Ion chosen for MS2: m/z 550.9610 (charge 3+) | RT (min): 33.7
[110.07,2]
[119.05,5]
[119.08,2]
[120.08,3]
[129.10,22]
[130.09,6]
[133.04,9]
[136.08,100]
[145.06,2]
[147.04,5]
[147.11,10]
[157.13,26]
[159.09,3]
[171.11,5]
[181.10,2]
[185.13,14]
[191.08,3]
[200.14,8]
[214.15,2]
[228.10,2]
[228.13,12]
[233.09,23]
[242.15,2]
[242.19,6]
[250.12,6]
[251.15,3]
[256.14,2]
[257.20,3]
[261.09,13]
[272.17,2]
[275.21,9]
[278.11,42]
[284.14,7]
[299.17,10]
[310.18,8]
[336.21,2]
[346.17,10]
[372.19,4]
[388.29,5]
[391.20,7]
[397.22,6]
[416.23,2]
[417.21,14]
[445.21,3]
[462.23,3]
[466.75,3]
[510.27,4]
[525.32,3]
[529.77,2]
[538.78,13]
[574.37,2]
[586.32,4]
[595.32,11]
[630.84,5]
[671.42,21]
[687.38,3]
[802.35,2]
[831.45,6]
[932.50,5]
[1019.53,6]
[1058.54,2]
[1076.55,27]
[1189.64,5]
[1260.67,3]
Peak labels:
mz,ion
147.11,y1 +K
275.21,y2 +K
388.29,y3 +L
574.37,y4 +W
671.42,y5 +P
336.21,y5++
831.45,y6 +C(cam)
416.23,y6++
932.50,y7 +T
466.75,y7++
1019.53,y8 +S
510.27,y8++
1076.55,y9 +G
538.78,y9++
1189.64,y10 +I
595.32,y10++
1260.67,y11 +A
630.84,y11++
687.38,y12++ +L
278.11,b2 +YN
391.20,b3 +L
462.23,b4 +A
129.10,y1-H2O
130.09,y1-NH3
257.20,y2-H2O
1058.54,y9-H2O
529.77,y9-H2O++
586.32,y10-H2O++
261.09,b2-NH3
445.21,b4-NH3
250.12,a2
145.06,int(GS)
157.13,int(LA-CO)
171.11,int(IG)
185.13,int(LA)
200.14,int(NL-CO)
228.13,int(NL)
242.15,int(AIG)
242.19,int(LK)
256.14,int(PW-CO)
284.14,int(PW)
299.17,int(NLA)
397.22,int(PWL)
525.32,int(PWLK)
133.04,imm. C(cam)
136.08,imm. Y
159.09,imm. W
Best hit: YNLAIGSTC(cam)PWLKK [firm, 99%]
Modifications: carbamidomethylation on C9
Error: +0.7 ppm
Explained intensity: 84%
Bond coverage: 12 of 13
Protein match: Protein AMBP (AMBP, P02760)
Order not fixed by the main ion series: Y1-N2

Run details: Sample: Homo sapiens. Recorded for this sample: material: urine; clinical group: healthy; extract: protein fraction (ultrafiltration retentate, digested); fraction: fraction 6; method: LC-MS/MS, Q Exactive. These are HCD spectra.